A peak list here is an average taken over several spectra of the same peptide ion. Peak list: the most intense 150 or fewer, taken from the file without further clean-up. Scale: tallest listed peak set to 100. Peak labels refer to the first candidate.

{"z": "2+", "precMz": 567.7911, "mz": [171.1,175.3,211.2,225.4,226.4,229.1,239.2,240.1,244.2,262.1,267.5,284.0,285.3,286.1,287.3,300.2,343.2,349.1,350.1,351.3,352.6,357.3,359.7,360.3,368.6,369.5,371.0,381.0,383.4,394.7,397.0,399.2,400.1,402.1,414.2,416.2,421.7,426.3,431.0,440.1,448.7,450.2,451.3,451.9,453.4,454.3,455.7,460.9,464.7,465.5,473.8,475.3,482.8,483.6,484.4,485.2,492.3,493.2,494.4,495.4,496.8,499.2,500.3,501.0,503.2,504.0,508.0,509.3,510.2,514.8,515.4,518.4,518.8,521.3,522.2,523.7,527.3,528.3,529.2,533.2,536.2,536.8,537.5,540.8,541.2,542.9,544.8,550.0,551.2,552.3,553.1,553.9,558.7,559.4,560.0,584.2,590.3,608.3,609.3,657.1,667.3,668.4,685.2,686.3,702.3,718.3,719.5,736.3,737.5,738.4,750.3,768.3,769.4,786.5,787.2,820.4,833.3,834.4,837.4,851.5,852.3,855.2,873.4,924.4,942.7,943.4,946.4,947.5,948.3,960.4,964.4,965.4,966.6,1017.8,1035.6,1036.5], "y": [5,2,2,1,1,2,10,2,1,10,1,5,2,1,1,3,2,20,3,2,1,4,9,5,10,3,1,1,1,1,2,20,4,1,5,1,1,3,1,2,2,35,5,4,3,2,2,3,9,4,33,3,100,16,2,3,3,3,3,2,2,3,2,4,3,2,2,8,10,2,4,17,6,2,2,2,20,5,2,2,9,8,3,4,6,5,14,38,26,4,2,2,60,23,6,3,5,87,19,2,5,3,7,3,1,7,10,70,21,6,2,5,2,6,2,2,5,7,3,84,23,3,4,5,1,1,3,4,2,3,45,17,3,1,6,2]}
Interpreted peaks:
- 171.1: b2
- 262.1: y2
- 349.1: y3
- 350.1: y3 iso1
- 359.7: y7-18(2+)
- 368.6: y7(2+)
- 399.2: b4
- 400.1: b4 iso1
- 450.2: y4
- 451.3: y4 iso1
- 473.8: y9-18(2+)
- 482.8: y9(2+)
- 509.3: b5-18 or y10-18(2+)
- 510.2: b5-17
- 518.4: y10(2+)
- 527.3: b5
- 528.3: b5 iso1
- 551.2: y5
- 552.3: y5 iso1
- 558.7: precursor-18(2+)
- 584.2: b6
- 590.3: y6-18
- 608.3: y6
- 609.3: y6 iso1
- 667.3: b7-18
- 718.3: y7-18
- 736.3: y7
- 768.3: b8-18
- 786.5: b8
- 833.3: y8-18
- 851.5: y8
- 873.4: b9
- 946.4: y9-18
- 960.4: b10
- 964.4: y9
- 965.4: y9 iso1
Possible identities:
  VALDQGTTSSR, very strong
Molecular formula: C45H79N15O19; Calculated monoisotopic mass: 1133.5677 Da; Matched intensity: 65%; Protein: Glycerol kinase (glpK, P0A6F3); Residues: 8-18; Organism: Escherichia coli; Order not fixed by the main ion series: none

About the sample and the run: Derived from Escherichia coli. Fragmented using CID. Fragment masses are of low resolution, good to about 0.5 m/z.